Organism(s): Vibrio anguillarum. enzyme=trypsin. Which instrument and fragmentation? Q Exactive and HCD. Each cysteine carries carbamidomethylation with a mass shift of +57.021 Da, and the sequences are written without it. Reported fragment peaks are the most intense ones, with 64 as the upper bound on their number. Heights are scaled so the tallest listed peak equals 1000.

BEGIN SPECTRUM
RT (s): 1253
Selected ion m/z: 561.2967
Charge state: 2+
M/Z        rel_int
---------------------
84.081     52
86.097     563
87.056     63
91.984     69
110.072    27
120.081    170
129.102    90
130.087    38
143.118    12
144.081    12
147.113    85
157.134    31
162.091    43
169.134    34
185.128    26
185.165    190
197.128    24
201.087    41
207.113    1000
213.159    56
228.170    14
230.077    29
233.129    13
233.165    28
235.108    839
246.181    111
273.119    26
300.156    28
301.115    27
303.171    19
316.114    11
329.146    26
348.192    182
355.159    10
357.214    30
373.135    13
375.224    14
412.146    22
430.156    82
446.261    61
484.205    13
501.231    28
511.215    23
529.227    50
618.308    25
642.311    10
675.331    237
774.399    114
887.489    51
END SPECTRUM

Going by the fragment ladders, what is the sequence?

With a charge of 2+, the precursor at m/z 561.2967 amounts to 1120.579 Da as a neutral molecule.

y ladder from the C-terminus, baseline water + proton = 19.018:
y1 147.113: +128.095 = K
y2 246.181: +99.068 = V
y3 375.224: +129.043 = E
y4 446.261: +71.037 = A
y6 618.308: +172.047 = perhaps D + G (order unknown)
y7 675.331: +57.023 = G
y8 774.399: +99.068 = V
y9 887.489: +113.090 = L/I
From the last y ion to the intact peptide (MH+): 234.10 = perhaps A + Y, or F + S, or H + P (order unknown)

b ions: N-terminus first, starting mass one proton (1.007):
b2 235.108: +234.101 = perhaps A + Y, or F + S, or H + P (order unknown)
b3 348.192: +113.084 = L/I

From these steps alone: [gap 234.101]LVG[gap 172.047]AEVK. Read L as L or I.

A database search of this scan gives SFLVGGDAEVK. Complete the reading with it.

SF weighs 234.100, for the gap of 234.101.
GD weighs 172.048, for the gap of 172.047.
Calculated mass 1120.576 Da; observed 1120.579 Da.

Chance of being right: 99%
Annotated peaks: [(207.11, "a2"), (235.11, "b2"), (86.10, "immonium L/I"), (675.33, "y7"), (185.17, "LV-CO internal"), (348.19, "b3"), (120.08, "immonium F"), (774.40, "y8"), (246.18, "y2"), (129.10, "y1-H2O"), (147.11, "y1"), (446.26, "y4"), (213.16, "LV internal"), (84.08, "immonium K-NH3"), (887.49, "y9"), (201.09, "AE internal"), (130.09, "y1-NH3"), (357.21, "y3-H2O"), (230.08, "GGD internal"), (300.16, "AEV internal"), (301.12, "GGDA internal"), (329.15, "VGGD internal"), (618.31, "y6"), (228.17, "y2-H2O"), (375.22, "y3"), (373.14, "GDAE internal"), (316.11, "DAE internal")]